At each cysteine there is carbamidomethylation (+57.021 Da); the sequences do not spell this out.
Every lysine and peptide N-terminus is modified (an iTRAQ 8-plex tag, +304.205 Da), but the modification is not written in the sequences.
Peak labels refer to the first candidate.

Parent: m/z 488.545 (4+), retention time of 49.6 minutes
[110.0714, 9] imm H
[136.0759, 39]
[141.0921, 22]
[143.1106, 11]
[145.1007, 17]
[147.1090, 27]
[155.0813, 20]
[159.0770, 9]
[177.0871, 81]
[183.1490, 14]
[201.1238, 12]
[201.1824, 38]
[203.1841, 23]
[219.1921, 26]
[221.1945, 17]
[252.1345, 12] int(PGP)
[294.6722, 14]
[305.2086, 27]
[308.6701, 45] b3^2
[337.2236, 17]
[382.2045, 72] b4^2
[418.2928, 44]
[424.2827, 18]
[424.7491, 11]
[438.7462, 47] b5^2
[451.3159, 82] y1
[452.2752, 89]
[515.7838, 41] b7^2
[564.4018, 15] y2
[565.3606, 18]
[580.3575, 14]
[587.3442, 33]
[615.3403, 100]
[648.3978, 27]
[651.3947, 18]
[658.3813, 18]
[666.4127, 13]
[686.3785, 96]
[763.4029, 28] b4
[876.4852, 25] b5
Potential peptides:
- SSHFLPGPLFLK, probability 99%
Mods: only the fixed ones
Elemental formula: C80[13C]14H147N21[15N]2O21
Matched intensity: 29%
Cleavages seen: 6 of 11
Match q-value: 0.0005
Protein match: glutathione transferase (LOC102189813, A0A452FUE4)
Species: Capra hircus
Order not fixed by the main ion series: S1-H3, P6-G7, P8-F10

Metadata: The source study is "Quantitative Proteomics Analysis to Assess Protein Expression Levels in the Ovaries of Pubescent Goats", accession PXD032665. In terms of species, the sample is from Capra hircus. Sample conditions: strain: Anhui white goat; material: ovary; itraq mix: prepubertal and pubertal ovaries. Proteins were cut into peptides with trypsin. Measured on Q Exactive HF.